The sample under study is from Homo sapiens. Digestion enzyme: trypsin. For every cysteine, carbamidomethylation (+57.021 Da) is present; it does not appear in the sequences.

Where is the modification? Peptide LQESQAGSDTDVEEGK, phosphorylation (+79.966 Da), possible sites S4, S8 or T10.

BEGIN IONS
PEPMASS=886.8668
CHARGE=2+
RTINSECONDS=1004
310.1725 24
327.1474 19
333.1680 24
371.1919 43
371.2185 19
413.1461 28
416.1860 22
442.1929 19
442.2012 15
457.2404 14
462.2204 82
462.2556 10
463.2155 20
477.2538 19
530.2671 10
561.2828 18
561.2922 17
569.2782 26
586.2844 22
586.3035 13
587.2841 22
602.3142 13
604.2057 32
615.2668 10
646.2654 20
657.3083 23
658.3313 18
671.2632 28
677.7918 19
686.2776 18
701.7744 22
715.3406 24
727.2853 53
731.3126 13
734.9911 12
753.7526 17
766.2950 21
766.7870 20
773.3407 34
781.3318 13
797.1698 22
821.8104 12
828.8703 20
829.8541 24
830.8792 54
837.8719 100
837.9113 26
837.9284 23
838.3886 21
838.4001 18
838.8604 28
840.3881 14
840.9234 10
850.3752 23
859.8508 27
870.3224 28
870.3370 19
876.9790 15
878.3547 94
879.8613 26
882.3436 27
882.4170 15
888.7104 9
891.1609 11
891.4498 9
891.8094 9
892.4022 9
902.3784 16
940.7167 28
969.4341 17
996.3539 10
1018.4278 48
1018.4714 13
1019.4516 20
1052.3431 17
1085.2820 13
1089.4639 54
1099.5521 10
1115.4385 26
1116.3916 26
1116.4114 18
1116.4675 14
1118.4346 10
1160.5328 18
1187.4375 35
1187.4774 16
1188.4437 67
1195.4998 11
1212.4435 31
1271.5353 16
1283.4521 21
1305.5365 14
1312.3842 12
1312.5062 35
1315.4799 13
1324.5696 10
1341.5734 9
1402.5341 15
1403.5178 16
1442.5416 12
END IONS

So it is S8: LQESQAGS[Phospho]DTDVEEGK. ion(s): y8 at 892.4022 and b9 at 996.3539 | fits: S8 | does not fit: T10. On the basis of b5 at 586.2844, b6 at 657.3083 and y11 at 1187.4375, the site that fits is S8, not S4.

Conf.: 95%
Fragment ions: 371.1919 b3 | 462.2204 y4 | 561.2922 y5 | 586.2844 b5 | 657.3083 b6 | 701.7744 y13²⁺ | 766.2950 y14²⁺ | 781.3318 y15-H3PO4²⁺ | 821.8104 y15-NH3²⁺ | 837.8719 precursor-H3PO4²⁺ | 878.3547 precursor-NH3²⁺ | 892.4022 y8 | 996.3539 b9 | 1018.4278 y10-H3PO4 | 1089.4639 y11-H3PO4 | 1116.4114 y10 | 1187.4375 y11 | 1212.4435 b11 | 1315.4799 y12 | 1402.5341 y13